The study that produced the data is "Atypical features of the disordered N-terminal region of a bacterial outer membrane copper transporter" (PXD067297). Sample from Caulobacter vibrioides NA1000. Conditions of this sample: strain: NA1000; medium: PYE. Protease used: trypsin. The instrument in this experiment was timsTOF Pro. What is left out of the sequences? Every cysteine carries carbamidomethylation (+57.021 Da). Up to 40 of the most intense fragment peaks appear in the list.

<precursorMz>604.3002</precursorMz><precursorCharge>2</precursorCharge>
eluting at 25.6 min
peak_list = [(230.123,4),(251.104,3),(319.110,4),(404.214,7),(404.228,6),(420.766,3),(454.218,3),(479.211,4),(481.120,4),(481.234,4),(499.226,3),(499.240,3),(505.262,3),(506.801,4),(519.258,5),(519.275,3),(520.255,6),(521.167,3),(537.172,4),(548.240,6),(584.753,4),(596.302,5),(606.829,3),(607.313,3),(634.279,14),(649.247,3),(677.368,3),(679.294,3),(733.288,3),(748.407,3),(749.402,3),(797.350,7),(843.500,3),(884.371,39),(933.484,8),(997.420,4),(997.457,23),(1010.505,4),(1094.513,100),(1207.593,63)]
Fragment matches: y4 404.23, y5 +D 519.26, y6 +D 634.28, y7 +Y 797.35, y8 +S 884.37, y9 +I 997.46, y9(2+) 499.23, y10 +P 1094.51, precursor 1207.59, int SY 251.10, int ISYD 479.21
Top candidate: IPISYDDATGR
Confidence: 0.99
Modifications: none | Formula: C52H82N14O19 | Monoisotopic mass: 1206.5881 Da | Precursor error: -1.8 ppm | Share of listed intensity explained: 70% | Backbone bonds with an ion: 7 of 10 | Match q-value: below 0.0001 | Protein match: Alpha-glucosidase (CCNA_00831, A0A0H3C6E5) | Protein's organism: Caulobacter vibrioides | Observed mass: 1206.586 Da | Residues whose order the peaks leave open: A8-R11